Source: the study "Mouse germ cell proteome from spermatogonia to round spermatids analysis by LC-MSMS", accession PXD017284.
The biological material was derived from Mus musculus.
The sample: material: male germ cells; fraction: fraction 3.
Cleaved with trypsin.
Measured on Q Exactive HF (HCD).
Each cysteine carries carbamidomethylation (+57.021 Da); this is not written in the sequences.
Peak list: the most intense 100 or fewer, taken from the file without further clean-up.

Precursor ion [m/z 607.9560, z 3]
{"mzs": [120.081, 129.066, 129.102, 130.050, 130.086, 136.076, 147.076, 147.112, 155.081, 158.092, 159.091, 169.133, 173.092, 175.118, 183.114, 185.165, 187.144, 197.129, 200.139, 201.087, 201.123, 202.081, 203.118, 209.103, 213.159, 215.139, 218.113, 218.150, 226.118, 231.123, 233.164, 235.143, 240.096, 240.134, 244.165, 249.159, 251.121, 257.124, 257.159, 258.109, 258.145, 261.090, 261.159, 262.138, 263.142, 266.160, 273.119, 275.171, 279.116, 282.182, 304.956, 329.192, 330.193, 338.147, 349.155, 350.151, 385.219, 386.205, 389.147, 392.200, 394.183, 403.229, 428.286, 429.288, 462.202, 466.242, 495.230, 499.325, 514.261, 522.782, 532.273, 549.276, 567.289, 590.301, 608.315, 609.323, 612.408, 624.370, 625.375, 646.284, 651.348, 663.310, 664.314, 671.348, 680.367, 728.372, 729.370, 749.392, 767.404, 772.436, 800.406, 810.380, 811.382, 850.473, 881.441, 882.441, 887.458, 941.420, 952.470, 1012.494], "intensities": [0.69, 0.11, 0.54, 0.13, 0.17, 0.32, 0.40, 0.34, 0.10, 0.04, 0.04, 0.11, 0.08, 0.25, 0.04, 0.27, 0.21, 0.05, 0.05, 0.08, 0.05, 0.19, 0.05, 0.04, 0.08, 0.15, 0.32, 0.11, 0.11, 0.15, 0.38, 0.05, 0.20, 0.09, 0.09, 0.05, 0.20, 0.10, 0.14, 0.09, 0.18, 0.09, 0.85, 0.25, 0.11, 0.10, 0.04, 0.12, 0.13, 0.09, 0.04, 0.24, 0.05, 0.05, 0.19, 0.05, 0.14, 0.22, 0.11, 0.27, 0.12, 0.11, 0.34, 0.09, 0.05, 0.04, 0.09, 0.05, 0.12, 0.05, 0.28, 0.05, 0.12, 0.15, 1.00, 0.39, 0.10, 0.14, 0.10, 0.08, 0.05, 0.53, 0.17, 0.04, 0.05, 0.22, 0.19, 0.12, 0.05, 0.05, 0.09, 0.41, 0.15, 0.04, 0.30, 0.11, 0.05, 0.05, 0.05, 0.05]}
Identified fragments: y1 at 147.112 | y2 at 275.171 | y3 at 403.229 | y4 at 532.273 | y5 at 663.310 | y6 at 810.380 | y7 at 941.420 | b2 at 266.160 | b4 at 466.242 | b5 at 567.289 | b6 at 680.367 | b7 at 767.404 | b8 at 881.441 | b9 at 1012.494 | y1-H2O at 129.102 | y1-NH3 at 130.086 | y2-H2O at 257.159 | y2-NH3 at 258.145 | y3-H2O at 385.219 | y3-NH3 at 386.205 | y4-H2O at 514.261 | y5-NH3 at 646.284 | y7-H2O++ at 462.202 | b5-H2O at 549.276 | b7-H2O at 749.392 | internal HAE at 338.147 | internal MEQ at 389.147 | Imm-F at 120.081 | y5 isotope at 664.314 | y6 isotope at 811.382 | b8 isotope at 882.441
Putative peptide: KHAETLSNMFMEQQK
Chance of being right: 99%
Not ruled out: none
Chemical formula: C77H124N22O25S2
Precursor error: -4.8 ppm
Matched intensity: 35%
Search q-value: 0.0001
Order not shown by the fragments: K1-H2, A3-E4